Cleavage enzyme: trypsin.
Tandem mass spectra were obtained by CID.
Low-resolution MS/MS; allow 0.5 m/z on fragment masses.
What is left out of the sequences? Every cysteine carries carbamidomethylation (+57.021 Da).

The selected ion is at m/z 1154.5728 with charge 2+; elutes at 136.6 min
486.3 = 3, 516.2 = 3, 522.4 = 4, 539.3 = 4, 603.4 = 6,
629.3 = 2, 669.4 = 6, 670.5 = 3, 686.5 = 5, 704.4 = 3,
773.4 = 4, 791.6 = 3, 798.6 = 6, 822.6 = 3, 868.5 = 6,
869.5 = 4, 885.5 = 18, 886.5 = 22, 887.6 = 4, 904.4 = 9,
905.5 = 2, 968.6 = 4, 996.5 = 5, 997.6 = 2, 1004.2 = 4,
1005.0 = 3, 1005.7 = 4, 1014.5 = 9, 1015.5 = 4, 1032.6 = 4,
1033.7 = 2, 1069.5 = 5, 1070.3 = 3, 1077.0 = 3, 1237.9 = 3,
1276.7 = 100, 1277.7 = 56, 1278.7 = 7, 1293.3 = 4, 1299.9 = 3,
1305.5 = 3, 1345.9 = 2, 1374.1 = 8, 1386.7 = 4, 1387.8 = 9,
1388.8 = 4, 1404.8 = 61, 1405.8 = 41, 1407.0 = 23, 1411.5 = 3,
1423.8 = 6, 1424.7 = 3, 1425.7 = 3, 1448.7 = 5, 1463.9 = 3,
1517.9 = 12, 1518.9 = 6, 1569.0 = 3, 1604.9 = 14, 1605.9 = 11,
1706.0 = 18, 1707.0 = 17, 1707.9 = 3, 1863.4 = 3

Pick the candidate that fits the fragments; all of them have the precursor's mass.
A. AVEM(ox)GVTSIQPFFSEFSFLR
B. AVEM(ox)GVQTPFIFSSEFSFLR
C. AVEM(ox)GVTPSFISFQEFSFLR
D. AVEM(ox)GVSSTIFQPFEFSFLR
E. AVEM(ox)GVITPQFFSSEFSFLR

Final answer: A, AVEM(ox)GVTSIQPFFSEFSFLR.

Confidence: 99%
Peak labels:
b5-H2O 486.3
y4 522.4
b6 603.4
y5 669.4
y5 isotope 670.5
b7-H2O 686.5
b7 704.4
b8-H2O 773.4
b8 791.6
y6 798.6
y7-NH3 868.5
y7-NH3 isotope 869.5
y7 885.5
b9-H2O 886.5
b9 904.4
b9 isotope 905.5
b10-H2O or y8-H2O 1014.5
y10 1276.7
y10 isotope 1277.7
y11-H2O 1386.7
y11-NH3 1387.8
y11-NH3 isotope 1388.8
y11 1404.8
y11 isotope 1405.8
b13 1423.8
b13 isotope 1424.7
y12 1517.9
y12 isotope 1518.9
y13 1604.9
y13 isotope 1605.9
y14 1706.0
y14 isotope 1707.0